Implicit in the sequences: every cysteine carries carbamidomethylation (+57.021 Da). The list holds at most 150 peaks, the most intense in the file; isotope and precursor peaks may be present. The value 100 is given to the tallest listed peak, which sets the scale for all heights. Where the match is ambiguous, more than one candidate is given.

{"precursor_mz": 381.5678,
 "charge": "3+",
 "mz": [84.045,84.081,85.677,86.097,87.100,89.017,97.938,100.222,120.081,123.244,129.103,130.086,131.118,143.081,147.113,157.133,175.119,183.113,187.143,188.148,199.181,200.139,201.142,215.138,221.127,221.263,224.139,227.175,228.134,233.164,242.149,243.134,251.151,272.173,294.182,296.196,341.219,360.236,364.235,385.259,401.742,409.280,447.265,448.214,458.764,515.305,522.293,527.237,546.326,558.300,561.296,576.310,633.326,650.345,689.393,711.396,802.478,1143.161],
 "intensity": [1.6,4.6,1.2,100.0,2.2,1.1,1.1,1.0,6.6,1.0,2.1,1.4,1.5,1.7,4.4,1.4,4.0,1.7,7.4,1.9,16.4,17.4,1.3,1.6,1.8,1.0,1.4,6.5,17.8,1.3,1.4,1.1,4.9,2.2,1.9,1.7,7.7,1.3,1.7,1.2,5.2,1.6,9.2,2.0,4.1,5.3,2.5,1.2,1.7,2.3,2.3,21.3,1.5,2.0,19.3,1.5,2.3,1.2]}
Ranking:
1. ILNLIESGRK (prob. 99%)
Calculated mass: 1141.6819 Da
Precursor mass error: -0.3 ppm
Intensity explained: 79%
Bonds covered: 8 of 9
From protein: Aldehyde dehydrogenase domain-containing protein (NEMVEDRAFT_v1g179476, A7RLS5)
Location: 376-385
Organism: Nematostella vectensis
Observed mass: 1141.682 Da
Residues the ladder does not order: G8-R9
Fragment annotation: imm(E-H2O) = 84.045, imm(K-NH3) = 84.081, imm(L/I) = 86.097, imm(L/I) 13C = 87.100, y1-H2O = 129.103, y1-NH3 = 130.086, y1 = 147.113, a2 = 199.181, LN-CO internal = 200.139, LN-CO internal 13C = 201.142, IE-CO internal = 215.138, y4(2+) = 224.139, b2 = 227.175, LN internal = 228.134, IE internal = 243.134, b3 = 341.219, y3 = 360.236, y7(2+) = 401.742, y4 = 447.265, y8(2+) = 458.764, y9(2+) = 515.305, y5-H2O = 558.300, y5 = 576.310, y6 = 689.393, y7 = 802.478

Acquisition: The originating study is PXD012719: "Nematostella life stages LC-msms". The material is from Nematostella vectensis. The enzyme used for digestion was trypsin. For these measurements the instrument was Q Exactive. The peak lists were processed by MaxQuant, which moves fragments of known charge to their 1+ m/z.